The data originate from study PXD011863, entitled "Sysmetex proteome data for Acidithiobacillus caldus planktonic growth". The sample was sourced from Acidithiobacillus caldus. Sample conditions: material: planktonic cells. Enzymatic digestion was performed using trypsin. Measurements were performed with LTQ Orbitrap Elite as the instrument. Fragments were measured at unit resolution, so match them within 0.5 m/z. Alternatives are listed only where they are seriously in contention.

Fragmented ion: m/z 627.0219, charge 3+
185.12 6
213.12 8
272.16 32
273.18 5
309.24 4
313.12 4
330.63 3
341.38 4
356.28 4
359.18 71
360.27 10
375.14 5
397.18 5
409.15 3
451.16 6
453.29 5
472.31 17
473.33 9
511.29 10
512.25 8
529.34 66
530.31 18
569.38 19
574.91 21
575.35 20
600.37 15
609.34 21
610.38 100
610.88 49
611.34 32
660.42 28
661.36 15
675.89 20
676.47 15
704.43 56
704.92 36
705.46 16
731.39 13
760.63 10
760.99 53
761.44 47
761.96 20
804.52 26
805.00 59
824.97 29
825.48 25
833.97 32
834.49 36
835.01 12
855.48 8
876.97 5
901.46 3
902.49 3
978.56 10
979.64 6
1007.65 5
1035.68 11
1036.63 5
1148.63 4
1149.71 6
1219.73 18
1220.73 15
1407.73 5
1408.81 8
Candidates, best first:
* VIYFTQLLGLAMGLSPR (high, 99%)
Formula: C88H143N21O22S
Calculated monoisotopic mass: 1878.0437 Da
Error: +0.1 ppm
Matched intensity: 58%
Stretches of unproven order: V1-I2, Y3-L8, P16-R17
Assignments: 272.16 y2 | 359.18 y3 | 472.31 y4 | 529.34 y5 | 660.42 y6 | 330.63 y6++ | 731.39 y7 | 901.46 y9 | 451.16 y9++ | 833.97 y15++ | 213.12 b2 | 978.56 b8 | 1035.68 b9 | 1148.63 b10 | 574.91 b10++ | 1219.73 b11 | 610.38 b11++ | 675.89 b12++ | 1407.73 b13 | 704.43 b13++ | 760.99 b14++ | 804.52 b15++ | 511.29 y5-H2O | 824.97 y15-H2O++ | 185.12 a2 | 360.27 y3 M+1 | 530.31 y5 M+1 | 661.36 y6 M+1 | 979.64 b8 M+1 | 1036.63 b9 M+1 | 1220.73 b11 M+1